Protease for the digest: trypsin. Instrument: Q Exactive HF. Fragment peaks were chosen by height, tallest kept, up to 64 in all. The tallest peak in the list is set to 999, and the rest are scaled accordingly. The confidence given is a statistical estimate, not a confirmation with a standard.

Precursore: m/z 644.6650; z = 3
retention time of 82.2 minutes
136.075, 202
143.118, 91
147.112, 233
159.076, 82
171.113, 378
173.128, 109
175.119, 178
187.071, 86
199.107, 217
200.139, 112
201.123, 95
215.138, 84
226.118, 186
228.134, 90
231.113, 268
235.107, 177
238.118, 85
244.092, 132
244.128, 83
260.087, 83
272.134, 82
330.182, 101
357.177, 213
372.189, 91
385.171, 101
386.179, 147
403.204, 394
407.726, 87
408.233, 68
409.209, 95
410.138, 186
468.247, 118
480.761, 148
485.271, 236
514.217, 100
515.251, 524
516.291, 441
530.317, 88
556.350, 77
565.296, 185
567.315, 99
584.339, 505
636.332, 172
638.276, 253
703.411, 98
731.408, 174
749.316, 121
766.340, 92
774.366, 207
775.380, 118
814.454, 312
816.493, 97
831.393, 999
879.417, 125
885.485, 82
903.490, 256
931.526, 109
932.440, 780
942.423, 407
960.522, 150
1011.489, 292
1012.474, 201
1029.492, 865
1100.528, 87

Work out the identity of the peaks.
159.076 is int(TG), 171.113 is int(PT-CO), 175.119 is y1, 187.071 is int(GE), 199.107 is int(PT), 200.139 is int(IN-CO), 226.118 is b2-NH3, 228.134 is int(IN), 244.092 is int(NE), 272.134 is y2-NH3, 357.177 is int(NEI), 372.189 is b3, 385.171 is int(PTGE), 386.179 is y3-NH3, 403.204 is y3, 407.726 is b7-H2O++, 468.247 is b4-NH3, 485.271 is b4, 514.217 is int(PTGEE), 515.251 is y9++, 516.291 is y4, 567.315 is b5-NH3, 584.339 is b5, 703.411 is a6, 731.408 is b6, 774.366 is y6, 831.393 is y7, 885.485 is b8-H2O, 903.490 is b8, 932.440 is y8, 1011.489 is y9-H2O, 1012.474 is y9-NH3, 1029.492 is y9, 1100.528 is y10

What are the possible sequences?
KNEIVFTAPTGEEINNR (very strong)
Likely also present: DFM(+15.99)IQGGDFDK (2+), giving 147.112 is y1, 409.209 is y3, 410.138 is b3, 638.276 is y6, 766.340 is y7, 879.417 is y8